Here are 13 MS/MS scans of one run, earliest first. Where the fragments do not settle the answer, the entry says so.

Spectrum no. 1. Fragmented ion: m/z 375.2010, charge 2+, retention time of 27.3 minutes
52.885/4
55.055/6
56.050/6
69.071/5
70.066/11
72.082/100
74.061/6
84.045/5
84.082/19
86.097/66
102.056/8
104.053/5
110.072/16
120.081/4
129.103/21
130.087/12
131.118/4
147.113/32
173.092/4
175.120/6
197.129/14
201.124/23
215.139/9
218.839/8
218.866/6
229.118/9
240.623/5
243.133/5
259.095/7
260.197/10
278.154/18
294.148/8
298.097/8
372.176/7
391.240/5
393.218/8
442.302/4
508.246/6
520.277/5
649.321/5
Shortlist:
* GALDVM[Oxidation]K - 0.55
Marked peaks:
immonium V: 72.082
immonium L/I: 86.097
y1+: 147.113
int(LD-CO): 201.124
y1-H2O+: 129.103
immonium K-NH3: 84.082
y1-NH3+: 130.087
int(LD): 229.118
y3+: 393.218
y2+: 294.148
y4+: 508.246
immonium M: 104.053

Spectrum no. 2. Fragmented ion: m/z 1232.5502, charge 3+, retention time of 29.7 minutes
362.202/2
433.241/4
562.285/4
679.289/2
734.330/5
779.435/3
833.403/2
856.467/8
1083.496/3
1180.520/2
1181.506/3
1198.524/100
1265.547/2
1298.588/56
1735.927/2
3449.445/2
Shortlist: unassigned

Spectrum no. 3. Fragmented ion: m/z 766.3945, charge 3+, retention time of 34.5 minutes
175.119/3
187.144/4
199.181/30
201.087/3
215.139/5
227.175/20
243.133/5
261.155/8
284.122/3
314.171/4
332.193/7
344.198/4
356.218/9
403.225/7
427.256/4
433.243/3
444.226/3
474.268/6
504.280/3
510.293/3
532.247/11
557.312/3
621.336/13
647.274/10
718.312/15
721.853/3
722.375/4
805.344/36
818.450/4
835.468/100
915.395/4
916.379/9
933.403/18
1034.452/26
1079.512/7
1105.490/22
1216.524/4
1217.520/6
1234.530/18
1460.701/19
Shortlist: unknown

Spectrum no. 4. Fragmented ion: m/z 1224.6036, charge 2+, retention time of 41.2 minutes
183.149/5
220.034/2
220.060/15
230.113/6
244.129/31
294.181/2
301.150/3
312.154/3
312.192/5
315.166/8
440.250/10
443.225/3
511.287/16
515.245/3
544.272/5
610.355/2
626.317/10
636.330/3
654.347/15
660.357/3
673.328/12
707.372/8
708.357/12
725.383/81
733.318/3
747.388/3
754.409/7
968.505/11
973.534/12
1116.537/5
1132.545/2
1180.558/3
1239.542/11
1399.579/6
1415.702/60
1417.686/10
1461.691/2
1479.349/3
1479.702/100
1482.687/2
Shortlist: unassigned

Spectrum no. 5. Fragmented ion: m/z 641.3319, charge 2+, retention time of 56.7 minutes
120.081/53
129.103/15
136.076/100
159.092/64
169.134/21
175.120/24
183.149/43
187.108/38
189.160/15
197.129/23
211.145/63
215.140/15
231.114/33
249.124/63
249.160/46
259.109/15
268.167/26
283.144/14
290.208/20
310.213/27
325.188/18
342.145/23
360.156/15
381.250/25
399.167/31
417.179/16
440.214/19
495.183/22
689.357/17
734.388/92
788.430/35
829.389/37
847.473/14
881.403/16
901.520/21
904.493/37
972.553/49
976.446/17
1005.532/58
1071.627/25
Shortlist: no confident match

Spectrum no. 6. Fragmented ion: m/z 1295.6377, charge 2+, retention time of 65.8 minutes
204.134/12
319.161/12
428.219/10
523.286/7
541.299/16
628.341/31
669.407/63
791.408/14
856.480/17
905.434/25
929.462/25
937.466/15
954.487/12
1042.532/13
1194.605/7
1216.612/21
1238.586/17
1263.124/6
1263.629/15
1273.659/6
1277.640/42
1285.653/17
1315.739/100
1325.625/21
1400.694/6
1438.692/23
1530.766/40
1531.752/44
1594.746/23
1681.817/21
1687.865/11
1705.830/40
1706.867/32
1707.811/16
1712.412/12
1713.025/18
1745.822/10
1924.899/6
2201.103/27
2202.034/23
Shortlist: no reliable match

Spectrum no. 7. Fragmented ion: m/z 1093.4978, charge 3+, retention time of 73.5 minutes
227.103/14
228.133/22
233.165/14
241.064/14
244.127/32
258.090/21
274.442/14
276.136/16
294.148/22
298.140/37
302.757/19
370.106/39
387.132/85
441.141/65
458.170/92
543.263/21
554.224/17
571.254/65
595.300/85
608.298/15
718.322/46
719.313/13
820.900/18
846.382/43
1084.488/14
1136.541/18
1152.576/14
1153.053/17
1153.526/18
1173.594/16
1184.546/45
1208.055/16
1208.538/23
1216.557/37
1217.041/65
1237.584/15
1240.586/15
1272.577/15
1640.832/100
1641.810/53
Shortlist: unidentified

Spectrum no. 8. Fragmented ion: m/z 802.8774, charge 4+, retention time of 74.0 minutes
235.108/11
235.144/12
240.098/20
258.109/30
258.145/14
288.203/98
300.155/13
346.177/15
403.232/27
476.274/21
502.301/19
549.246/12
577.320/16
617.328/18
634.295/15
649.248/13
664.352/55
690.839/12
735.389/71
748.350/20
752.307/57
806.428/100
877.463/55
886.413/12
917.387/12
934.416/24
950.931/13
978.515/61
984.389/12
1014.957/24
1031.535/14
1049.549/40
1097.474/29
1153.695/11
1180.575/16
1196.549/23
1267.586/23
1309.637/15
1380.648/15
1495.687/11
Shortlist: unassigned

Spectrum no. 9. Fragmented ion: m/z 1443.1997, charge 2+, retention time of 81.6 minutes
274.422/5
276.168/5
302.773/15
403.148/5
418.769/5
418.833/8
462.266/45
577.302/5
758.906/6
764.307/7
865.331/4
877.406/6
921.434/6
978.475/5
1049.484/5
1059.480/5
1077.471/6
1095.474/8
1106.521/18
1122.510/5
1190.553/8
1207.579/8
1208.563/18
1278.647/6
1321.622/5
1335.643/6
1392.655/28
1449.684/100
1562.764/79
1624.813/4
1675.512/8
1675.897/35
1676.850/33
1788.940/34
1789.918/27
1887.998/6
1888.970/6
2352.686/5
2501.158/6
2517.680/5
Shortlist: none found

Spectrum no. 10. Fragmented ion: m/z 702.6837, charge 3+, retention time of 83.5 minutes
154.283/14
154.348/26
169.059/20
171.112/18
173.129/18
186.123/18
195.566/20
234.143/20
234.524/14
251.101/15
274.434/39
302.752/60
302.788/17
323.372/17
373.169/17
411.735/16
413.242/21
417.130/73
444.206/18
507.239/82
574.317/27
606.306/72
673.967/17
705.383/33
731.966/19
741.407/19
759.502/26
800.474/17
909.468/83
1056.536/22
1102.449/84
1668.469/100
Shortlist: no reliable match

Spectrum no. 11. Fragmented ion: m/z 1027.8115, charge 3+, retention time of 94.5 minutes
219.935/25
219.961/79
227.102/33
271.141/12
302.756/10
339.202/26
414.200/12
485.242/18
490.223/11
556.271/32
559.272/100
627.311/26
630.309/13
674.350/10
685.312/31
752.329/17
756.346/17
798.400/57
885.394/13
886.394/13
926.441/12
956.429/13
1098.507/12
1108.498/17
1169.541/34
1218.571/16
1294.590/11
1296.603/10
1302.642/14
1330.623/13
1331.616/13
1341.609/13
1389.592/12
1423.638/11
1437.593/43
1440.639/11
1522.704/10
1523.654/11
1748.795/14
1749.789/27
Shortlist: not identified

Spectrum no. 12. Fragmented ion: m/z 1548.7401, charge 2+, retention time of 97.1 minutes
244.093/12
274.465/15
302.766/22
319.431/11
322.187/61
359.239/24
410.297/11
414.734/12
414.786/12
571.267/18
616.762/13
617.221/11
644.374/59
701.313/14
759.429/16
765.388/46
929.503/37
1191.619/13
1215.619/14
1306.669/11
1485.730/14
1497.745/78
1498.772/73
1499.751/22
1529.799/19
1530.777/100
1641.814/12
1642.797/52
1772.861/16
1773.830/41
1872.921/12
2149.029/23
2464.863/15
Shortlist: unassigned

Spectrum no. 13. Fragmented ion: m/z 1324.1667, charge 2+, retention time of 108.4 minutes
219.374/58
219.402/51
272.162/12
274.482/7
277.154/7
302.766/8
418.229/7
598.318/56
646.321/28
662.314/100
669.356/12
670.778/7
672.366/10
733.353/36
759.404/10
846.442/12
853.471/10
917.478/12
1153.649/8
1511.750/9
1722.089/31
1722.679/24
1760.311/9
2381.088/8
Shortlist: no confident match

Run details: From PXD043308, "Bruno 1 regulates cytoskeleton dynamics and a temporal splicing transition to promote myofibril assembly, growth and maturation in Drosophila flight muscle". This one is from Drosophila melanogaster. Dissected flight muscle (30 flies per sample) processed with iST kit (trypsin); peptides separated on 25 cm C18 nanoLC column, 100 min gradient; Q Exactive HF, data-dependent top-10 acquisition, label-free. Digestion enzyme: trypsin. Setup: Q Exactive HF, HCD.